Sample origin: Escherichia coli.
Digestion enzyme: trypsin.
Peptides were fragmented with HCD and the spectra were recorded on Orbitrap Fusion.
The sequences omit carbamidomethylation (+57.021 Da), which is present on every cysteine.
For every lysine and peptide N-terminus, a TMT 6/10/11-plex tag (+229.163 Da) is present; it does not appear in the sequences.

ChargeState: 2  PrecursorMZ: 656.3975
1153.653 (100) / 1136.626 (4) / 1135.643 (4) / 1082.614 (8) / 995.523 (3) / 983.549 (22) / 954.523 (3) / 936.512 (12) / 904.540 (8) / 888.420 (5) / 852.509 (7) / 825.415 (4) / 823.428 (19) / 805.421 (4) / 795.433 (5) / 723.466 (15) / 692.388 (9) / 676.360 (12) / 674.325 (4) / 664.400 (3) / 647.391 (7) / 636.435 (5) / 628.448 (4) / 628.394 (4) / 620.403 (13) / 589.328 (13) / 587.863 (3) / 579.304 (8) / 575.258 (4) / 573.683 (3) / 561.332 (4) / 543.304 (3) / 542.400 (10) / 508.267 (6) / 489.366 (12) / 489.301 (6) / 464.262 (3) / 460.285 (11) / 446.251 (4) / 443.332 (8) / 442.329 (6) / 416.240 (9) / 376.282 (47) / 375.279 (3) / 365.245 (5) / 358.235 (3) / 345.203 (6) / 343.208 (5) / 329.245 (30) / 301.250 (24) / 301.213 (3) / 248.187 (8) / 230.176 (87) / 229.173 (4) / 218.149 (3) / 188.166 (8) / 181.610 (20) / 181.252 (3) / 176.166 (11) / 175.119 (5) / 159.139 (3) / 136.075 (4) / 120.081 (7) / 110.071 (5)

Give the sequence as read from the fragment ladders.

The precursor ion (m/z 656.3975, charge 2+) has a neutral mass of 1310.780 Da.

Stepping through the y ions from the C-terminus, beginning from water plus a proton (19.018):
y1 376.282: +357.264 = K(+229.16)
y2 489.366: +113.084 = L/I
y3 636.435: +147.069 = F
y4 723.466: +87.031 = S
y5 852.509: +129.043 = E
y6 983.549: +131.040 = M
Delta (MH+ - last y): 328.24 = V with the terminal +229.16

b ladder, starting at 1.007 for a proton, read from the N-terminus:
b1 329.245: +328.238 = V with the terminal +229.16
b2 460.285: +131.040 = M
b3 589.328: +129.043 = E
b4 676.360: +87.032 = S
b5 823.428: +147.068 = F
b6 936.512: +113.084 = L/I
Final b -> MH+ less water: 357.27 = K(+229.16)

The peptide VMESFIK is the match, with a theoretical mass of 1310.767 Da. The steps do not tell L from I, so the letters chosen there are not shown by the ladders.

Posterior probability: 0.99
Explained peaks:
y1 376.282
y2 489.366
y3 636.435
y4 723.466
y5 852.509
y6 983.549
b1 329.245
b2 460.285
b3 589.328
b4 676.360
b5 823.428
b6 936.512
b5-H2O 805.421
a1 301.250
a3 561.332
a5 795.433
precursor-H2O^2+ 647.391
imm. F 120.081